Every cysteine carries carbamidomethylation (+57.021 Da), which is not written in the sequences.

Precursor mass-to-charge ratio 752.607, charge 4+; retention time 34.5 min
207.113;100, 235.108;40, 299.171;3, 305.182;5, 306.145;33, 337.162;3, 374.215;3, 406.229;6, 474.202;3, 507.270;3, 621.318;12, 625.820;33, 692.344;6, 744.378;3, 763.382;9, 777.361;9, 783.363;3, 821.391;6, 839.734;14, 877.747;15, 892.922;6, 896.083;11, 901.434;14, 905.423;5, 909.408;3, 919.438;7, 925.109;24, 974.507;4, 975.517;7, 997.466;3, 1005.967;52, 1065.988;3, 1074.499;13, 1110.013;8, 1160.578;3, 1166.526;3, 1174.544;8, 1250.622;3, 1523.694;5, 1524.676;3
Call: SFAANGIQAHPESSTGSDARTTAESQTTGK (high)
Modified residues: none
Elemental formula: C122H195N39O50
Calculated monoisotopic mass: 3006.3915 Da
Bond coverage: 13 of 29
Taxon: Homo sapiens
Order not fixed by the main ion series: S1-F2, G6-Q8, P11-E12, S13-D18, A19-T22, A23-E24, S25-Q26, T28-K30
Annotated peaks: a2 at 207.11; b2 at 235.11; internal-GIQ at 299.17; y3 at 305.18; b3 at 306.15; internal-QAH at 337.16; y4 at 406.23; b5-NH3 at 474.20; y6 at 621.32; y12 2+ at 625.82; y8 at 821.39; y25 3+ at 839.73; y26 3+ at 877.75; y18 2+ at 892.92; y27 3+ at 901.43; y9-NH3 at 905.42; y28 3+ at 925.11; y20 2+ at 1005.97; y21-NH3 2+ at 1065.99; y21 2+ at 1074.50; y22 2+ at 1110.01; y12 at 1250.62

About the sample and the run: Organism(s): Homo sapiens. Proteins were digested with trypsin. The spectra were recorded with HCD fragmentation.